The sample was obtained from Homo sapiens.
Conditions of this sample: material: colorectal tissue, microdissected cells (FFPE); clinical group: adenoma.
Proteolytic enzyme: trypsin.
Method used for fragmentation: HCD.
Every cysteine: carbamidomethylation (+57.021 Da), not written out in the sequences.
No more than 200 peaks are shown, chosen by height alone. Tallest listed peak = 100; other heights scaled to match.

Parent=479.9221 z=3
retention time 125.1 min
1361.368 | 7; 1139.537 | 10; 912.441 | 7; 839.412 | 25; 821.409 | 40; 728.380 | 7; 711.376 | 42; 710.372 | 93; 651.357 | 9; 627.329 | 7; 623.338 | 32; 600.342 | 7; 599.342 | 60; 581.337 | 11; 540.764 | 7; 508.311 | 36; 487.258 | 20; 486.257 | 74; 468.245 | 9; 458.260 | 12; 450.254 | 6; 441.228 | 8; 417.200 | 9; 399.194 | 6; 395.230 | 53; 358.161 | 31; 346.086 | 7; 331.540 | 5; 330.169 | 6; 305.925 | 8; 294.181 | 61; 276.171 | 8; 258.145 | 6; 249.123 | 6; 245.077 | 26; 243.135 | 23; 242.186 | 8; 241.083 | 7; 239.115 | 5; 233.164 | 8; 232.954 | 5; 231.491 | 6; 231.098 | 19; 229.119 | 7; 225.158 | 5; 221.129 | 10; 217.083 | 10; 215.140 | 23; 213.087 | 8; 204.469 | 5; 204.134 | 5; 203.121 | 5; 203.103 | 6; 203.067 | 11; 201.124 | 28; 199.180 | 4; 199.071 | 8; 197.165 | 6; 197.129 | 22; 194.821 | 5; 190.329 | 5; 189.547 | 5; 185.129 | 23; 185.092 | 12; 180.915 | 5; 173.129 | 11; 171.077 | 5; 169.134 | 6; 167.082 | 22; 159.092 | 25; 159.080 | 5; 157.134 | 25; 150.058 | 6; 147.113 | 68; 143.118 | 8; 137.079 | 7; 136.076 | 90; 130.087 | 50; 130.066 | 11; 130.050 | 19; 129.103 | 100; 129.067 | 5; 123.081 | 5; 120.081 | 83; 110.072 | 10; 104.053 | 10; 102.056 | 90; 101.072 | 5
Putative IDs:
1) KLN[Deamidated]ELESDLTFK, probability 0.99
Modifications: deamidation on N3 | Calculated monoisotopic mass: 1436.7399 Da | Error: +3.2 ppm | Protein's organism: Homo sapiens | Observed mass: 1436.744 Da | Order not shown by the fragments: K1-L2, N3-E4
Interpreted peaks: 147.113 y1; 294.181 y2; 395.230 y3; 508.311 y4; 623.338 y5; 710.372 y6; 839.412 y7; 242.186 b2; 486.257 b4; 599.342 b5; 728.380 b6; 129.103 y1-H2O; 130.087 y1-NH3; 276.171 y2-H2O; 821.409 y7-H2O; 225.158 b2-NH3; 468.245 b4-H2O; 581.337 b5-H2O; 912.441 b8-H2O; 458.260 a4; 197.129 internal LT-H2O; 199.071 internal ES-H2O; 201.124 internal LN[Deamidated]-CO; 203.067 internal SD; 215.140 internal LT; 217.083 internal ES; 221.129 internal TF-CO; 229.119 internal LN[Deamidated]; 243.135 internal EL; 245.077 internal N[Deamidated]E; 249.123 internal TF; 358.161 internal LN[Deamidated]E; 417.200 internal SDLT; 102.056 immonium E; 120.081 immonium F; 487.258 b4 13C; 600.342 b5 13C; 711.376 y6 13C